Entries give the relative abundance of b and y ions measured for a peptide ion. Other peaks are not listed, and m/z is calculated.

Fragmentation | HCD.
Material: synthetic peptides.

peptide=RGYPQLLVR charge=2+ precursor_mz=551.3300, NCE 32
175.12 100 y1
214.13 3 b2
274.19 6 y2
301.66 13 b5^2
358.20 17 b6^2
363.24 8 y6^2
377.19 9 b3
387.27 5 y3
414.74 8 b7^2
444.77 2 y7^2
464.27 1 b8^2
474.25 1 b4
500.36 5 y4
602.30 30 b5
628.41 3 y5
715.39 41 b6
725.47 33 y6
828.47 37 b7
888.53 11 y7
927.54 36 b8
945.55 36 y8

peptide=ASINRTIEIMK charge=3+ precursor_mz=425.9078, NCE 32
147.11 100 y1
159.08 27 b2
278.15 69 y2
322.18 2 b6^2
386.20 3 b4
391.24 18 y3
445.76 4 y7^2
502.78 60 y8^2
520.28 14 y4
542.30 3 b5
559.32 60 y9^2
565.31 2 b10^2
602.84 68 y10^2
633.36 4 y5
643.35 8 b6
885.48 5 b8
1004.56 4 y8

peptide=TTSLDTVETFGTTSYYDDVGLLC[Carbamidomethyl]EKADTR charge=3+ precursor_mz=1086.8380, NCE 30
175.12 8 y1
203.10 19 b2
276.17 100 y2
290.13 14 b3
391.19 8 y3
462.23 14 y4
518.25 25 b5
590.33 13 y5
718.36 11 b7
719.37 11 y6
879.40 25 y7
909.42 8 y15^2
948.45 8 b9
992.48 22 y8
1003.46 11 y17^2
1053.99 11 y18^2
1082.50 57 y19^2
1105.57 10 y9
1156.03 35 y20^2
1162.59 47 y10
1206.55 38 y21^2
1261.66 39 y11
1271.08 40 y22^2
1320.61 13 y23^2
1371.13 17 y24^2
1376.68 18 y12
1428.65 20 y25^2
1491.71 16 y13
1654.77 14 y14

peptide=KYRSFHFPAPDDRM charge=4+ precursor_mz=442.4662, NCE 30
150.06 4 y1
273.81 1 b6^3
306.16 6 y2
317.14 34 y5^2
322.84 6 b7^3
355.19 5 b8^3
378.87 5 b9^3
401.18 2 y7^2
410.22 36 b6^2
411.22 3 b10^3
421.19 23 y3
483.75 100 b7^2
532.28 10 b8^2
536.21 19 y4
567.80 16 b9^2
633.27 62 y5
704.30 4 y6
801.36 2 y7
819.43 2 b6
966.49 1 b7

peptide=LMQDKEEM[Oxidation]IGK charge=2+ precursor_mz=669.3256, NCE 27
147.11 19 y1
204.13 67 y2
245.13 37 b2
317.22 23 y3
373.19 18 b3
464.25 13 y4
483.23 3 y8^2
488.22 21 b4
511.22 12 b8^2
547.26 87 y9^2
593.30 16 y5
596.27 3 b10^2
612.78 100 y10^2
616.31 11 b5
722.34 35 y6
745.35 9 b6
850.43 34 y7
874.40 15 b7
965.46 54 y8
1021.43 24 b8
1093.52 54 y9
1134.52 25 b9
1191.54 12 b10
1224.56 5 y10

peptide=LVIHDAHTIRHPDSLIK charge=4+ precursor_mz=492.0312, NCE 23
147.11 4 y1
187.14 1 y3^2
213.16 15 b2
336.70 6 y6^2
393.72 3 b7^2
439.59 1 y11^3
444.24 1 b8^2
460.31 1 y4
463.27 14 y12^3
464.26 2 b12^3
501.61 2 y13^3
502.60 2 b13^3
539.82 1 y9^2
547.29 22 y14^3
569.31 4 b15^3
578.33 6 b5
578.83 1 b10^2
584.99 100 y15^3
590.35 4 y10^2
607.00 2 b16^3
618.01 17 y16^3
647.36 4 b11^2
751.91 3 y13^2
820.44 1 y14^2
853.46 5 b15^2

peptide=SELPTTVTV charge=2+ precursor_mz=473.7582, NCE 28
118.09 62 y1
217.08 58 b2
219.13 100 y2
330.17 11 b3
617.35 12 y6
629.31 15 b6
728.38 13 b7
730.43 10 y7

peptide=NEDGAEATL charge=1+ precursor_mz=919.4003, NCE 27
132.10 2 y1
233.15 18 y2
244.09 88 b2
304.19 7 y3
359.12 35 b3
416.14 41 b4
433.23 10 y4
487.18 100 b5
504.27 3 y5
561.29 4 y6
616.22 100 b6
676.31 7 y7
687.26 83 b7
788.31 49 b8

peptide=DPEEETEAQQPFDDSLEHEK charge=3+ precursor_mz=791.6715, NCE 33
147.11 5 y1
213.09 25 b2
276.16 4 y2
342.13 33 b3
413.21 30 y3
471.17 26 b4
542.26 19 y4
600.21 29 b5
608.78 33 y10^2
655.34 4 y5
701.26 12 b6
742.37 24 y6
830.31 39 b7
857.40 22 y7
901.34 37 b8
972.43 35 y8
1029.40 11 b9
1119.50 21 y9
1216.55 100 y10

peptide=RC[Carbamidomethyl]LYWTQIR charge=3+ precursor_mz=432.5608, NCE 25
175.12 11 y1
259.16 3 y4^2
288.20 13 y2
317.14 16 b2
352.20 7 y5^2
416.26 37 y3
430.22 65 b3
517.31 100 y4
593.29 91 b4
703.39 45 y5
779.37 18 b5

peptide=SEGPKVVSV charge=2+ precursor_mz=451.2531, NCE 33
118.09 49 y1
205.12 72 y2
217.08 100 b2
274.10 6 b3
314.71 1 y6^2
371.16 2 b4
392.71 2 b8^2
499.25 12 b5
598.32 46 b6
628.40 6 y6
685.42 19 y7
697.39 31 b7
784.42 27 b8

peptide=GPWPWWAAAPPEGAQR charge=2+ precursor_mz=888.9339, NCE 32
155.08 17 b2
175.12 6 y1
303.18 1 y2
341.16 17 b3
431.24 12 y4
438.21 7 b4
560.28 1 y5
624.29 5 b5
657.33 6 y6
718.86 5 y13^2
754.38 100 y7
810.37 5 b6
811.90 3 y14^2
825.42 34 y8
881.41 3 b7
896.46 41 y9
952.45 2 b8
967.50 51 y10
1023.48 3 b9
1153.57 32 y11
1339.65 9 y12
1436.71 24 y13
1622.79 2 y14

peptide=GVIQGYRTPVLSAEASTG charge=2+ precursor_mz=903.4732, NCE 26
157.10 5 b2
177.09 19 y2
264.12 16 y3
270.18 21 b3
335.16 8 y4
398.24 7 b4
455.26 6 b5
464.20 10 y5
486.77 3 b9^2
535.24 7 y6
536.30 18 b10^2
592.84 31 b11^2
618.32 9 b6
622.27 8 y7
636.36 37 b12^2
671.88 32 b13^2
735.35 9 y8
736.40 80 b14^2
771.92 42 b15^2
774.43 24 b7
815.43 17 b16^2
865.96 4 b17^2
875.47 45 b8
931.47 8 y10
972.53 4 b9
1071.59 79 b10
1184.68 100 b11
1188.62 8 y12
1271.71 37 b12
1342.75 42 b13
1351.69 4 y13
1408.71 24 y14
1471.79 46 b14
1536.77 5 y15
1542.83 30 b15
1629.86 6 b16